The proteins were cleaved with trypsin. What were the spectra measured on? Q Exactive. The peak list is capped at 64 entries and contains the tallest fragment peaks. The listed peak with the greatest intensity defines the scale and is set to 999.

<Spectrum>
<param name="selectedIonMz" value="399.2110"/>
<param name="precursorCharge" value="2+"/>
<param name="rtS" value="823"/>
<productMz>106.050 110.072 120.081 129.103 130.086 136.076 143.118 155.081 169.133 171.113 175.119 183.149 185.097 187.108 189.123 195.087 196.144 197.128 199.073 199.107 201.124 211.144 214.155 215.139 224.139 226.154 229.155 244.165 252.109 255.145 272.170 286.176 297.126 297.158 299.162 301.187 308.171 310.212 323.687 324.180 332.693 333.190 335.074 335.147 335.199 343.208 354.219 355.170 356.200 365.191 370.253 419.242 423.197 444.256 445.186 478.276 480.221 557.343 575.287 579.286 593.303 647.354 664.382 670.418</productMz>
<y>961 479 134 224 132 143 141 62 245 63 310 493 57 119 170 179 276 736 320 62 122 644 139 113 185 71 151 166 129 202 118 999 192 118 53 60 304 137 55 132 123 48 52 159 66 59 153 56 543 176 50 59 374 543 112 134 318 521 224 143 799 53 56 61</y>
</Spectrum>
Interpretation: LGHGLDVS - 98%
Modified residues: none
Chemical formula: C34H56N10O12
Mass error: -0.6 ppm
Share of listed intensity explained: 28%
Backbone bonds with an ion: 6 of 7
Observed mass: 796.407 Da
Termini: one end was not made by the enzyme
Identified fragments:
106.050 y(1)
593.303 b(6)
110.072 immonium H
423.197 internal HGLD
308.171 b(3)
575.287 b(6)-H2O
365.191 b(4)
143.118 a(2)
478.276 b(5)
252.109 internal GHG
187.108 y(2)-H2O
297.158 b(6) 2+
171.113 b(2)